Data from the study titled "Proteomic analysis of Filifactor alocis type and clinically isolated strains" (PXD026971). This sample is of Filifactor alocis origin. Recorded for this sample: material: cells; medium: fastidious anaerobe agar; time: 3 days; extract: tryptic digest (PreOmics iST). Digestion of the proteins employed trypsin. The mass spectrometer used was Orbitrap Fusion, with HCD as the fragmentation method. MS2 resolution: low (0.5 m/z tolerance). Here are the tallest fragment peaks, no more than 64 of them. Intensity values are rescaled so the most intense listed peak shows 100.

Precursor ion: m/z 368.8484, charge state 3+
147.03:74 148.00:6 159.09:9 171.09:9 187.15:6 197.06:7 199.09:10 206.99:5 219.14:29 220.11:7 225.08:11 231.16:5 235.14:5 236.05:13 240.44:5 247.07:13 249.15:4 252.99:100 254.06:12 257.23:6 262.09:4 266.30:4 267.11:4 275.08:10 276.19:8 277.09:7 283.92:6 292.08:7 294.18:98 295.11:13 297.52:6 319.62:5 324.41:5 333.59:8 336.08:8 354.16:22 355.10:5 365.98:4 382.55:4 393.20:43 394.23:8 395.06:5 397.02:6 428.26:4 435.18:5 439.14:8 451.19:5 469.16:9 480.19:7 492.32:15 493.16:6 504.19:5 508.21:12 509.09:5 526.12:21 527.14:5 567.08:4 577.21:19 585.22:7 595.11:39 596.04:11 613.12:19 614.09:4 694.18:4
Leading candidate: DHTDGSVVFK 0.99
PTMs: none
Monoisotopic mass: 1103.5247 Da
Error: -1.2 ppm
Intensity explained: 53%
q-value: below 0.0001
Precursor neutral mass: 1103.523 Da
Residues whose order the peaks leave open: D1-H2
Peak assignments:
y1: 147.03
y2: 294.18
y3: 393.20
y4: 492.32
b2: 252.99
b3: 354.16
b4: 469.16
b5: 526.12
b6: 613.12
b3-H2O: 336.08
a2: 225.08
b3 isotope: 355.10
y3 isotope: 394.23
y4 isotope: 493.16
b5 isotope: 527.14
b6 isotope: 614.09